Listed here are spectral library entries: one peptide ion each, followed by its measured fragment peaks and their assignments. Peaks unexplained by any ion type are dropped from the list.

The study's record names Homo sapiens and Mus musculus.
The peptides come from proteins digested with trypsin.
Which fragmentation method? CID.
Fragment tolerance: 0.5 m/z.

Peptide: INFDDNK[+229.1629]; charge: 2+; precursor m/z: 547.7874
211.2	5	b2-NH3
228.2	38	b2
375.2	16	b3
376.2	42	y1
377.1	4	y1 13C
425.3	14	y5-H2O^2
434.3	57	y5^2
490.3	51	y2
539.2	100	p-H2O^2
605.2	38	b5
719.3	9	b6
720.4	65	y4
867.4	98	y5
Match confidence: 99%

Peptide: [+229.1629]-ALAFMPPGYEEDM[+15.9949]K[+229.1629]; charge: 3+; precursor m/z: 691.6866
376.4	7	y1
377.2	2	y1 13C
523.4	5	y2
589.5	6	b9^2
632.4	6	b4
638.3	8	y3
639.4	2	y3 13C
656.1	100	y9^2
763.4	63	b5
764.5	25	b5 13C
767.3	10	y4
896.3	5	y5
1014.6	2	b8
1213.5	3	y8
Match confidence: 99%

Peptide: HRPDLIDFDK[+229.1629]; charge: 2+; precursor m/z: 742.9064
277.2	19	b2-NH3
294.2	23	b2
359.3	2	y1-NH3
376.3	67	y1
491.4	5	y2
506.2	58	b4
591.3	4	a5
619.4	8	b5
638.3	100	y3
639.2	6	y3 13C
734.1	23	p-H2O^2
753.5	8	y4
847.4	96	b7
866.5	6	y5
979.6	72	y6
980.5	6	y6 13C
994.4	4	b8
1109.6	90	b9
1110.5	5	b9 13C
1173.6	6	y8-H2O
1191.7	65	y8
1329.8	4	y9-H2O
1330.7	4	y9-NH3
Match confidence: 99%